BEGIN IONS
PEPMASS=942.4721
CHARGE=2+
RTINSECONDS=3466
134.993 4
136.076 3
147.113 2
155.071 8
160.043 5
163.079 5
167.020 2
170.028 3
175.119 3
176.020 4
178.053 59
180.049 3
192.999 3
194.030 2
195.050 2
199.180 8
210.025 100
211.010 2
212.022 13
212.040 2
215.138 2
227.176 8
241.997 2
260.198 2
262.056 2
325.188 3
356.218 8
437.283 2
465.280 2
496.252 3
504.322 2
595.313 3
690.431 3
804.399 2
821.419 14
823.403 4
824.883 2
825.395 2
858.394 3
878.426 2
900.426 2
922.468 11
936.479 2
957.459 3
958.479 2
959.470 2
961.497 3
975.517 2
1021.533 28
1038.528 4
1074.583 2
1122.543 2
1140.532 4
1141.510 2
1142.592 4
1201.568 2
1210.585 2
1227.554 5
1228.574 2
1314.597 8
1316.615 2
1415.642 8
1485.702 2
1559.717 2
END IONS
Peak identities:
175.119	y1
496.252	y4
595.313	y5
821.419	y7
922.468	y8
1140.532	y9
1227.554	y10
1314.597	y11
1415.642	y12
227.176	b2
356.218	b3
804.399	y7-NH3
199.180	a2
Putative IDs:
1. LIELTSSW[Dioxidation]TPEVSSFR	90%
PTMs: dioxidation on W8
Elemental formula: C84H130N20O29
Theoretical neutral mass: 1882.9313 Da
Explained intensity: 21%
Bond coverage: 11 of 15
From protein: Coilin (COIL, Q8RWK8)
Protein positions: 430-445
Order taken from the database: P10-E11, S13-F15

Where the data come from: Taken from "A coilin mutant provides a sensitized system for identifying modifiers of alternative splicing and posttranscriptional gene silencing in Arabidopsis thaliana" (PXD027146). Derived from Arabidopsis thaliana. Sample conditions: strain: Col-0; material: seedlings; time: 2 weeks old. The protease used was trypsin. The peptide ions were fragmented by HCD; the mass spectrometer was Q Exactive.